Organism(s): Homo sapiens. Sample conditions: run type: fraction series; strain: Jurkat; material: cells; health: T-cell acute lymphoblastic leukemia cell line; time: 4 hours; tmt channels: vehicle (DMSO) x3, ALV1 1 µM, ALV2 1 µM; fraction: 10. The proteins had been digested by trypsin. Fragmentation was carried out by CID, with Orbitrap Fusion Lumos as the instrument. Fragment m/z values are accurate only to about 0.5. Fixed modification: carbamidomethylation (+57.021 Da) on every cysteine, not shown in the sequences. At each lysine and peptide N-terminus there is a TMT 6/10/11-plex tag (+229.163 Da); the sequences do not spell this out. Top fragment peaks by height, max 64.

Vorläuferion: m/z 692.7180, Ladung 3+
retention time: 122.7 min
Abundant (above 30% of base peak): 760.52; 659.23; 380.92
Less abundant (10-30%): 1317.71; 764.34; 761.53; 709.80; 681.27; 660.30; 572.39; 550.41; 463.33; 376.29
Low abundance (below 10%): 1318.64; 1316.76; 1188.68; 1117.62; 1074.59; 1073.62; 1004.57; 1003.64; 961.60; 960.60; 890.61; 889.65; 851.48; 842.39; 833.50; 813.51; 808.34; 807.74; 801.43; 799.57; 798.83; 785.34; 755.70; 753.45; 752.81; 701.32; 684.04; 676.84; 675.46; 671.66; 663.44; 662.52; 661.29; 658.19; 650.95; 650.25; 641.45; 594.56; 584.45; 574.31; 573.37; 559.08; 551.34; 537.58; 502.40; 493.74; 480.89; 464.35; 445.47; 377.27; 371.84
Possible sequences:
1. DVQSPGFLNEPLSSK [very strong, 99%]
Formula: C87[13C]8H152N20[15N]2O29 | Monoisotopic mass: 2075.1305 Da | Precursor error: +0.8 ppm | Share of listed intensity explained: 68% | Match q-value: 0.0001 | Source protein: Outer kinetochore KNL1 complex subunit KNL1 (KNL1, Q8NG31) | Protein positions: 1073-1087 | Observed mass: 2075.132 Da
Peak annotations:
ion	m/z
y1	376.29
y1 iso1	377.27
y5^2	380.92
y2	463.33
y2 iso1	464.35
b7^2	480.89
y7^2	502.40
b8^2	537.58
y3	550.41
y3 iso1	551.34
y8^2	559.08
b3	572.39
b4-H2O	641.45
b10^2	659.23
y4	663.44
y11^2	709.80
y5	760.52
y5 iso1	761.53
b12^2	764.34
b13^2	807.74
b6	813.51
b14-H2O^2 or b14-NH3^2	842.39
y6	889.65
y6 iso1	890.61
b7	960.60
y7	1003.64
b8	1073.62
b10	1316.76